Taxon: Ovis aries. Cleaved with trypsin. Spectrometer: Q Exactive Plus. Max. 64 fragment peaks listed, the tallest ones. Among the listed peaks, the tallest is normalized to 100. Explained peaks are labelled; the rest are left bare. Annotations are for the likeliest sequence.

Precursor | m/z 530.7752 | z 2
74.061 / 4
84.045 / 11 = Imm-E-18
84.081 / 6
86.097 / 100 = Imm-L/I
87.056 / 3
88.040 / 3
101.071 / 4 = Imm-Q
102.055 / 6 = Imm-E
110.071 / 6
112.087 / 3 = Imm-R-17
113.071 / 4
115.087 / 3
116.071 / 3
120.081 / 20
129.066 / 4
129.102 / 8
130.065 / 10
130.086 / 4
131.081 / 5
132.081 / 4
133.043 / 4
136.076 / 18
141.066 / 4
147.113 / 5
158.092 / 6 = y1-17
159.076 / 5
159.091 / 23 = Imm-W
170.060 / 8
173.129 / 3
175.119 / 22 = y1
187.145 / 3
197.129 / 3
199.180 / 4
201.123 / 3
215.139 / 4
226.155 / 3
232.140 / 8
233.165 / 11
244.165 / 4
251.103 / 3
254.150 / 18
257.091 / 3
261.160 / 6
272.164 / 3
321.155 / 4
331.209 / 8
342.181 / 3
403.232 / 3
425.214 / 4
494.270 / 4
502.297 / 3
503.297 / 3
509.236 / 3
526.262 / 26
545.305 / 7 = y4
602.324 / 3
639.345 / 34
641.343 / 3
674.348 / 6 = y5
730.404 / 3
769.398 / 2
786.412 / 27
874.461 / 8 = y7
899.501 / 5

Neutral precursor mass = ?
It is 1059.536 Da, since (m/z − 1.00728) × 2 gives that value.

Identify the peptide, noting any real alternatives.
1. WSLELQER, probability 98%